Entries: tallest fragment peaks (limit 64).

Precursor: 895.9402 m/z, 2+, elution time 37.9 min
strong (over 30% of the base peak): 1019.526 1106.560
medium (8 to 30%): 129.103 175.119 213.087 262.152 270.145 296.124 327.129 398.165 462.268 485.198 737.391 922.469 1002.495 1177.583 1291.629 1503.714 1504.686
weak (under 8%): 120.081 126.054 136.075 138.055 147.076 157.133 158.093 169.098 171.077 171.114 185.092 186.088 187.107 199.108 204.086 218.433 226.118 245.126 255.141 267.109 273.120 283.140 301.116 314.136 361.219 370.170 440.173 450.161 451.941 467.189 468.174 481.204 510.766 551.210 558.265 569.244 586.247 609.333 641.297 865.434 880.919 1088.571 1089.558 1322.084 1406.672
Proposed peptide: VSTPDNASPGQQFTVSR
How sure: 0.99
Mods: none | Bonds covered: 14 of 16 | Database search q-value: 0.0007 | Measured neutral mass: 1789.866 Da
Matched peaks: 120.081 is F immonium, 158.093 is y(1)-NH3+, 169.098 is b(2)-H2O+, 171.114 is TP-CO internal, 175.119 is y(1)+, 185.092 is SP internal, 186.088 is NA internal, 187.107 is b(2)+, 199.108 is TP internal, 213.087 is PD internal, 245.126 is y(2)-NH3+, 262.152 is y(2)+, 270.145 is b(3)-H2O+, 273.120 is NAS internal, 283.140 is PGQ internal, 296.124 is TPD-H2O internal, 301.116 is DNA internal, 314.136 is TPD internal, 327.129 is PDN internal, 361.219 is y(3)+, 370.170 is NASP internal, 398.165 is PDNA internal, 462.268 is y(4)+, 485.198 is PDNAS internal, 558.265 is PGQQF internal, 609.333 is y(5)+, 737.391 is y(6)+, 922.469 is y(8)+, 1002.495 is y(9)-NH3+, 1019.526 is y(9)+, 1106.560 is y(10)+, 1177.583 is y(11)+, 1291.629 is y(12)+, 1406.672 is y(13)+, 1503.714 is y(14)+

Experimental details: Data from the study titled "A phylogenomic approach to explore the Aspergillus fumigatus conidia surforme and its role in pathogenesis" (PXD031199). Conditions of this sample: material: conidial surface peptides (trypsin shaving); medium: potato dextrose agar. Proteins were digested with trypsin. MS used: Q Exactive HF.